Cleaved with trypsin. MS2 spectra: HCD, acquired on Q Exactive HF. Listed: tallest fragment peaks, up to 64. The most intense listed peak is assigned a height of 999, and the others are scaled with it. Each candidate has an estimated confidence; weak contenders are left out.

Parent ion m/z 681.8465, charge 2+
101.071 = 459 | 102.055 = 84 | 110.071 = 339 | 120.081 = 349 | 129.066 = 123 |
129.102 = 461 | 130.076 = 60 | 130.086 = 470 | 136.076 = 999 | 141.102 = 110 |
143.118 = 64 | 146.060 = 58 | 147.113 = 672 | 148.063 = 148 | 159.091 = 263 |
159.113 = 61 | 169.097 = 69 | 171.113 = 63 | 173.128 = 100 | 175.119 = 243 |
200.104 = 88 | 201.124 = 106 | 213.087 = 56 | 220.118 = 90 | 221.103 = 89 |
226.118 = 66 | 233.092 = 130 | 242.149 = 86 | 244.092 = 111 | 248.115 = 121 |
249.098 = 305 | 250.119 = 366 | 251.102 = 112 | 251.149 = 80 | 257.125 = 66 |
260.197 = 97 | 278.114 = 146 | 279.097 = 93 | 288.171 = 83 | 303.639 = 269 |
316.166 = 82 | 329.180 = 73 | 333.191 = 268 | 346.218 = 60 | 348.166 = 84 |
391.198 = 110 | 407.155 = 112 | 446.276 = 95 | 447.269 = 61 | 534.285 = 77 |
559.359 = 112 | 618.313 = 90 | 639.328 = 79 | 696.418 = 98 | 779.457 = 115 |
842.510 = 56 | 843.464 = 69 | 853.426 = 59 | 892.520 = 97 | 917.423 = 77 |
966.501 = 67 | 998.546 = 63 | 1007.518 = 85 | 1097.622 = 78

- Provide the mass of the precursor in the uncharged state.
  Taking the proton mass 1.00728 off the m/z and then multiplying by 2 gives 1361.678 Da.

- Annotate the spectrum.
  147.113 y1, 333.191 y2, 446.276 y3, 559.359 y4, 696.418 y5, 279.097 b2, 407.155 b3, 917.423 b7, 129.102 y1-H2O, 130.086 y1-NH3, 316.166 y2-NH3, 779.457 y6-CH4SO, 534.285 y8-NH3++, 966.501 b8-CH4SO, 251.102 a2, 101.071 immonium Q, 110.071 immonium H, 136.076 immonium Y, 159.091 immonium W

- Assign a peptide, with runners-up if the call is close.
  YDQLM(ox)HLLWK [99%]

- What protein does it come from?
  NADH-ubiquinone oxidoreductase chain 1 (MT-ND1, P03886, Homo sapiens), residues 282 to 291.

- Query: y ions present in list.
  y1, y2, y3, y4 and y5.